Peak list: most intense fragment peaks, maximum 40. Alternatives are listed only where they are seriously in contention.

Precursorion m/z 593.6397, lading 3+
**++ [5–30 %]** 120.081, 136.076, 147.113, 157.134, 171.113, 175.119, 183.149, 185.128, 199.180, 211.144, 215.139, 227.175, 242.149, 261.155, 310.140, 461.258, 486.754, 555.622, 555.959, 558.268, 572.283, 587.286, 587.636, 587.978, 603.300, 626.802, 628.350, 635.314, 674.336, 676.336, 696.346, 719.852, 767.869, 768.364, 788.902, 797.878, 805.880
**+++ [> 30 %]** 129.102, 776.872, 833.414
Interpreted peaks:
147.113: y1
261.155: y2
626.802: y12^2+
676.336: y13^2+
719.852: y14^2+
776.872: y15^2+
833.414: y16^2+
227.175: b2
129.102: y1-18
767.869: y15-18^2+
768.364: y15-17^2+
199.180: a2
587.636: prec-18^3+
Match: ILNSVGSRMGSTDSLNK
Reliability: very likely, 90%
Next best: none
Elemental formula: C72H127N23O27S | Monoisotopic mass: 1777.8992 Da | Precursor error: -1.1 ppm

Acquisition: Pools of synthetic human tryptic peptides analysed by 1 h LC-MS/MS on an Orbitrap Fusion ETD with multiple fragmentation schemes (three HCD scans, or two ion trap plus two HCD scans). The sample: run type: standard. MS2 fragmentation method: HCD. These are synthetic peptides, not a digest.